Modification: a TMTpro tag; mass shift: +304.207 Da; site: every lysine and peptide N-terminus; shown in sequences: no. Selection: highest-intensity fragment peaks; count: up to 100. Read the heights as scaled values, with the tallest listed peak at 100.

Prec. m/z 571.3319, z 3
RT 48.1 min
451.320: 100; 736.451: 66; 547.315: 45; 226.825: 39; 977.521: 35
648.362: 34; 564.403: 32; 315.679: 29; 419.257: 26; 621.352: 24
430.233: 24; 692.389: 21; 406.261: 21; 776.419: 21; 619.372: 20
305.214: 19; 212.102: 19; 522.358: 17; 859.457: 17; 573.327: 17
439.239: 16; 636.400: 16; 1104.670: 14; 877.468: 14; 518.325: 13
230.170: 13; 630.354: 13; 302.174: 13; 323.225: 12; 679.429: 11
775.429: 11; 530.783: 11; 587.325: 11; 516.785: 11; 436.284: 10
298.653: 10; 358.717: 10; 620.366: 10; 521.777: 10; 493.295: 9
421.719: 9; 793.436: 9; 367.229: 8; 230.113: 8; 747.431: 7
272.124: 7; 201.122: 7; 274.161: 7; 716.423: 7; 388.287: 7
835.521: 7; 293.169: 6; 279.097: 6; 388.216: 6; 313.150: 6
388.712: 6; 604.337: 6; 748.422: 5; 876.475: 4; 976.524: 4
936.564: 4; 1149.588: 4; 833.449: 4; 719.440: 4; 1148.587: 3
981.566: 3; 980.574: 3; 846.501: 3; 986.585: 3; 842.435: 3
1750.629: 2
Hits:
1. NQTQTVGDIK, almost certain
Modified residues: only the fixed ones | Molecular formula: C61[13C]14H128N16[15N]4O24 | Monoisotopic mass: 1710.9761 Da | Cleavages seen: 9 of 9 | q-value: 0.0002 | Protein match: Uncharacterized protein (Bd3879, Q6MGP5) | Protein positions: 327-336 | Species: Bdellovibrio bacteriovorus | Precursor neutral mass: 1710.974 Da | Residues the ladder does not order: none
Identified fragments:
y1: 451.320
y2: 564.403
y3: 679.429
y4: 736.451
y5: 835.521
y6: 936.564
b1: 419.257
b2: 547.315
b3: 648.362
b4: 776.419
b5: 877.468
b8: 1148.587
b3-H2O: 630.354
b5-H2O: 859.457
a3: 620.366
a4: 748.422
int(VGD): 272.124
cleaved tag: 305.214
b8 M+1: 1149.588

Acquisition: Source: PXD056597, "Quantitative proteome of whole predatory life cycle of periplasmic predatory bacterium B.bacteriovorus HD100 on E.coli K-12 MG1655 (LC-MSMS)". The sample was sourced from Bdellovibrio bacteriovorus HD100. Experimental condition: strain: HD100 and K-12 MG1655; material: cell pellet; genotype: wild type; medium: Ca/HEPES buffer. The peptides result from digestion with trypsin. Instrument | Orbitrap Fusion Lumos.